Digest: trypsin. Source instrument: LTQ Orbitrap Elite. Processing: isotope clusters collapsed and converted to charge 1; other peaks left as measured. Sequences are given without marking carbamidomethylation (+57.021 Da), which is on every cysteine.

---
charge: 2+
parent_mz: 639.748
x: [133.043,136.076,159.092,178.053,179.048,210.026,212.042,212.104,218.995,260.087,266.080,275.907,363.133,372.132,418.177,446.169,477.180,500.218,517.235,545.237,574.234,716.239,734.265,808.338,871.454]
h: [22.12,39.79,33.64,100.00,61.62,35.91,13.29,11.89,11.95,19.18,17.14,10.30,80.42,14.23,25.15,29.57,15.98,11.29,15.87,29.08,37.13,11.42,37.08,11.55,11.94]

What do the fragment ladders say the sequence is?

Precursor m/z 639.748 at 2+ works out to 1277.481 Da neutral mass.

In the y series, reading runs from the C-terminus and begins at water plus a proton (19.018):
y1 179.048: +160.030 = C(+57.02)
y2 266.080: +87.032 = S
y3 363.133: +97.053 = P
y4 477.180: +114.047 = N
y5 574.234: +97.054 = P
y6 734.265: +160.031 = C(+57.02)
From the final y ion to the full peptide (MH+): 544.22 = an unresolved gap

Stepping through the b ions from the N-terminus, beginning from a proton (1.007):
b? 260.087: +259.080 = a gap that may be C(+57.02) + V, or M + Q (this step gives no order)
b? 446.169: +186.082 = W
b? 545.237: +99.068 = V

Together the steps give [259.080]WVCPNPSC, with each open stretch written as its mass.

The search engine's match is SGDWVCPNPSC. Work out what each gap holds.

259.080 Da is SGD, whose residues add up to 259.080.
Calculated mass 1277.481 Da; observed 1277.481 Da.

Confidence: 0.99
Assignments: 133.043 (C(cam) immonium); 159.092 (W immonium); 179.048 (y1); 212.104 (int(PN)); 260.087 (b3); 266.080 (y2); 363.133 (y3); 372.132 (int(CPN)); 418.177 (a4); 446.169 (b4); 477.180 (y4); 545.237 (b5); 574.234 (y5); 716.239 (y6-H2O); 734.265 (y6)